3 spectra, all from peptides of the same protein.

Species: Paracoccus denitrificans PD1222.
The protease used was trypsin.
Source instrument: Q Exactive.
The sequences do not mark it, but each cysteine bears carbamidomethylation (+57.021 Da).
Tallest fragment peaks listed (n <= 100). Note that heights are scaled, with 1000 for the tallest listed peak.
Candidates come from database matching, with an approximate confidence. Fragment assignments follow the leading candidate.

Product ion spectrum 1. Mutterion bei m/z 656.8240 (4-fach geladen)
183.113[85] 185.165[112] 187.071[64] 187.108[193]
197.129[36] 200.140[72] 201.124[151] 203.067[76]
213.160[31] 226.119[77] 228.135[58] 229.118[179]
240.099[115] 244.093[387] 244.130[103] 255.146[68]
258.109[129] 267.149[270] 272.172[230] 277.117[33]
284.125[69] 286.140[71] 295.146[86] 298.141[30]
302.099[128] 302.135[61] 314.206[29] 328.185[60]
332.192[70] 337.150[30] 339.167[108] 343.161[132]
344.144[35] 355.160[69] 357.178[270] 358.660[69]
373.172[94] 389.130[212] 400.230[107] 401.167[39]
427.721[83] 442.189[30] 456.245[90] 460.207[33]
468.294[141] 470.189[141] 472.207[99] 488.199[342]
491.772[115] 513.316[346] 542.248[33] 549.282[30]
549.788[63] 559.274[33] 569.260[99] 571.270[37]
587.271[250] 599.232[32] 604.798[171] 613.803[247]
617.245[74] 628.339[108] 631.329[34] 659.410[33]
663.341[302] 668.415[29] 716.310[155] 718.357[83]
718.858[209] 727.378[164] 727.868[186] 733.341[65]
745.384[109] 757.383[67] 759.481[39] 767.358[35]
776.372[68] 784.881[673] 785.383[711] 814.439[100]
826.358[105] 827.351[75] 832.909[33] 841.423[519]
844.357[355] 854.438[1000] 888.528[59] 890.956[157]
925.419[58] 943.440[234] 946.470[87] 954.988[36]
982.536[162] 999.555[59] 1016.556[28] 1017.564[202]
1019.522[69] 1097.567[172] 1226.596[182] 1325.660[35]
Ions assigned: 272.172 = y2 +PR; 400.230 = y3 +Q; 513.316 = y4 +L; 628.339 = y5 +D; 757.383 = y6 +E; 854.438 = y7 +P; 427.721 = y7++; 982.536 = y8 +K; 491.772 = y8++; 328.185 = y8+++; 1097.567 = y9 +D; 549.282 = y9++; 1226.596 = y10 +E; 613.803 = y10++; 1325.660 = y11 +V; 663.341 = y11++; 727.378 = y12++ +Q; 784.881 = y13++ +D; 841.423 = y14++ +I; 890.956 = y15++ +V; 954.988 = y16++ +Q; 1019.522 = y17++ +E; 187.108 = b2 +VS; 302.135 = b3 +D; 373.172 = b4 +A; 488.199 = b5 +D; 587.271 = b6 +V; 716.310 = b7 +E; 844.357 = b8 +Q; 943.440 = b9 +V; 255.146 = y2-NH3; 604.798 = y10-H2O++; 718.357 = y12-H2O++; 718.858 = y12-NH3++; 776.372 = y13-NH3++; 832.909 = y14-NH3++; 946.470 = y16-NH3++; 284.125 = b3-H2O; 355.160 = b4-H2O; 470.189 = b5-H2O; 569.260 = b6-H2O; 826.358 = b8-H2O; 827.351 = b8-NH3; 925.419 = b9-H2O; 460.207 = a5; 559.274 = a6; 185.165 = internal-VI-CO; 187.071 = internal-DA; 200.140 = internal-QV-CO; 201.124 = internal-VE-CO; 203.067 = internal-SD; 213.160 = internal-VI; 226.119 = internal-QP; 228.135 = internal-QV; 229.118 = internal-VE; 240.099 = internal-EQ-H2O; 244.093 = internal-DQ; 244.130 = internal-DK; 258.109 = internal-EQ; 286.140 = internal-ADV; 302.099 = internal-DAD; 339.167 = internal-VEQ-H2O; 343.161 = internal-DQV; 344.144 = internal-DVE; 357.178 = internal-VEQ; 389.130 = internal-SDAD; 401.167 = internal-DADV; 456.245 = internal-VEQV; 472.207 = internal-DVEQ; 785.383 = y13++ M+1
Peptide matches:
1. VSDADVEQVIDQVEDKPEDLQPR (very strong, 99%)

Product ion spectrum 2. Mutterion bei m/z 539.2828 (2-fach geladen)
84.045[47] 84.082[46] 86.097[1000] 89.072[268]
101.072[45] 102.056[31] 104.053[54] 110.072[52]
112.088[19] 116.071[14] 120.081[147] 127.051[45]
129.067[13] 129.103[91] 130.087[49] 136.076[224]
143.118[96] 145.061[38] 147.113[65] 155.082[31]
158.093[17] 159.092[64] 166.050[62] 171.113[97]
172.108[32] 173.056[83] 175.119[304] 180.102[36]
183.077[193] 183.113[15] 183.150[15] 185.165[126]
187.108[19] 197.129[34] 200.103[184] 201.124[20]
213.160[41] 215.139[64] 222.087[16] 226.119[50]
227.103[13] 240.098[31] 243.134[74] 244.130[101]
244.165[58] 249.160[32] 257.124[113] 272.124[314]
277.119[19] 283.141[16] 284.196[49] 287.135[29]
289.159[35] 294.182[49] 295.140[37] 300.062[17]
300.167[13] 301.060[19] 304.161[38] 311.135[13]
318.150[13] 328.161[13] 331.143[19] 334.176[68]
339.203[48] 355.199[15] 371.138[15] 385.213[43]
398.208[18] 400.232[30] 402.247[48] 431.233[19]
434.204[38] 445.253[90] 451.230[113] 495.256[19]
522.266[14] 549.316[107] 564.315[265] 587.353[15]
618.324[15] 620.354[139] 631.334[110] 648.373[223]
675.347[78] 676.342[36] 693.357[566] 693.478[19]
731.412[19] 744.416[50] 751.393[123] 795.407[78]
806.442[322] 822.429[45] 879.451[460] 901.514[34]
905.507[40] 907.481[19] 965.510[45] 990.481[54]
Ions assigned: 175.119 = y1 +R; 304.161 = y2 +E; 451.230 = y3 +F; 564.315 = y4 +I; 693.357 = y5 +E; 806.442 = y6 +I; 905.507 = y7 +V; 173.056 = b2 +GD; 272.124 = b3 +V; 158.093 = y1-NH3; 287.135 = y2-NH3; 434.204 = y3-NH3; 675.347 = y5-H2O; 145.061 = a2; 244.130 = a3; 185.165 = internal-VI-CO; 213.160 = internal-VI; 215.139 = internal-IE-CO; 243.134 = internal-IE; 277.119 = internal-FE; 84.045 = immonium E-H2O; 86.097 = immonium L/I; 102.056 = immonium E; 112.088 = immonium R-NH3; 120.081 = immonium F
Peptide matches:
1. GDVIEIFER (very strong, 99%)
Probably co-isolated: IGIM[+15.9949]PGSIFK [z=2] - 147.113 = y1; 171.113 = b2; 284.196 = b3; 294.182 = y2; 431.233 = b4; 648.373 = y6; 795.407 = y7; 965.510 = y9

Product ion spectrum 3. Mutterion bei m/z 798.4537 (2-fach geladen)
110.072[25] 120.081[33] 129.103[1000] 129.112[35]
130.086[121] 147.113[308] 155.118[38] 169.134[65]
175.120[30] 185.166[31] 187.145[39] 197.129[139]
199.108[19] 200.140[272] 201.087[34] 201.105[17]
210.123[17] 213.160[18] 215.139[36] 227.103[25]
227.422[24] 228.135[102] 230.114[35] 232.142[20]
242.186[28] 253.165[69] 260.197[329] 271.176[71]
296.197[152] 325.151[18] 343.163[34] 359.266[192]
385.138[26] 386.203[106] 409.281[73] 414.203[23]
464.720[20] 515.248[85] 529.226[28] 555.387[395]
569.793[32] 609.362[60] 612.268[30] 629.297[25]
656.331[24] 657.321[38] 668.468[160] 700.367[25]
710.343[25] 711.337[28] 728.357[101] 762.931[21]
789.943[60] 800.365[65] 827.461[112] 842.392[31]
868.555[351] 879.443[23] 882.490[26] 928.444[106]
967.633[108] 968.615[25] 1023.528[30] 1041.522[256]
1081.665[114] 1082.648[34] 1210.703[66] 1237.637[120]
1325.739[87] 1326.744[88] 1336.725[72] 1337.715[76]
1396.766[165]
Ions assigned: 147.113 = y1 +K; 260.197 = y2 +I; 359.266 = y3 +V; 555.387 = y5 +PV; 668.468 = y6 +L; 868.555 = y8 +AE; 967.633 = y9 +V; 1081.665 = y10 +N; 1210.703 = y11 +E; 1325.739 = y12 +D; 1396.766 = y13 +A; 762.931 = y14++ +K; 200.140 = b2 +AK; 271.176 = b3 +A; 386.203 = b4 +D; 515.248 = b5 +E; 629.297 = b6 +N; 728.357 = b7 +V; 928.444 = b9 +AE; 464.720 = b9++; 1041.522 = b10 +L; 569.793 = b11++ +P; 1237.637 = b12 +V; 1336.725 = b13 +V; 129.103 = y1-H2O; 130.086 = y1-NH3; 242.186 = y2-H2O; 253.165 = b3-H2O; 612.268 = b6-NH3; 710.343 = b7-H2O; 711.337 = b7-NH3; 1023.528 = b10-H2O; 700.367 = a7; 789.943 = precursor-NH3++; 169.134 = internal-PV-CO; 185.166 = internal-VI-CO; 197.129 = internal-PV; 201.087 = internal-AE; 213.160 = internal-VI; 296.197 = internal-PVV; 325.151 = internal-ENV-H2O; 343.163 = internal-ENV; 409.281 = internal-LPVV; 1326.744 = y12 M+1
Peptide matches:
1. AKADENVAELPVVIK (very strong, 99%)

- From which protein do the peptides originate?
  Translation initiation factor IF-2 (infB, A1B587).

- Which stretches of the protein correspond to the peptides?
  VSDADVEQVIDQVEDKPEDLQPR (325-347), AKADENVAELPVVIK (639-653), GDVIEIFER (833-841).

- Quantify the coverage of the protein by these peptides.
  They cover 47 of 848 residues (6%).